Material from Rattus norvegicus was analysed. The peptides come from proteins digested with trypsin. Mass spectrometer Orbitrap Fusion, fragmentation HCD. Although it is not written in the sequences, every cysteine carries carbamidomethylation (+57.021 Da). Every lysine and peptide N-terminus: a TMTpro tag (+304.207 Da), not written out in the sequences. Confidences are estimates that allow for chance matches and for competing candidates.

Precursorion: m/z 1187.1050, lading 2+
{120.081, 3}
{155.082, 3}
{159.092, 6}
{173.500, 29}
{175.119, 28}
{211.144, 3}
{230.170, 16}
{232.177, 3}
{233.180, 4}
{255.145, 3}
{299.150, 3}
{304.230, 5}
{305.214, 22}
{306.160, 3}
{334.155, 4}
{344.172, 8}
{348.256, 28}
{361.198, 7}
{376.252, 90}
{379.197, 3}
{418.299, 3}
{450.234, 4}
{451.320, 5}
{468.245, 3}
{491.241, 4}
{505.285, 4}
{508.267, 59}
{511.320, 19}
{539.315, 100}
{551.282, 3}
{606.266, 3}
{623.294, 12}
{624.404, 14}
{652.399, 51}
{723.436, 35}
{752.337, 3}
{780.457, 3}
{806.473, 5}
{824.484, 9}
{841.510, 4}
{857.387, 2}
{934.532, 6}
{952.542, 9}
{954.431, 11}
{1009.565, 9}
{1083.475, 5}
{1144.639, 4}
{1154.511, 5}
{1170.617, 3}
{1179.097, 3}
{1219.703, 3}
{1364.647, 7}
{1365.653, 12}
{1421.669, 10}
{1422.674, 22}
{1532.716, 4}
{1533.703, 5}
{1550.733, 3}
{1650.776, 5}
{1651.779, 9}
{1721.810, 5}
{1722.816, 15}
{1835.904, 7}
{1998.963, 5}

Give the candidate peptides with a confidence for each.
1. AYIATQGPLAETTEDFWR - near certain, 99%

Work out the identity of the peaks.
175.119 -> y1, 361.198 -> y2, 508.267 -> y3, 623.294 -> y4, 752.337 -> y5, 954.431 -> y7, 1083.475 -> y8, 1154.511 -> y9, 1364.647 -> y11, 1421.669 -> y12, 1650.776 -> y14, 1721.810 -> y15, 376.252 -> b1, 539.315 -> b2, 652.399 -> b3, 723.436 -> b4, 824.484 -> b5, 952.542 -> b6, 1009.565 -> b7, 1219.703 -> b9, 344.172 -> y2-NH3, 491.241 -> y3-NH3, 606.266 -> y4-NH3, 806.473 -> b5-H2O, 934.532 -> b6-H2O, 348.256 -> a1, 511.320 -> a2, 624.404 -> a3, 155.082 -> int(GP), 211.144 -> int(PL), 306.160 -> int(FW-CO), 334.155 -> int(FW), 120.081 -> imm. F, 159.092 -> imm. W, 305.214 -> intact tag, 1651.779 -> y14 isotope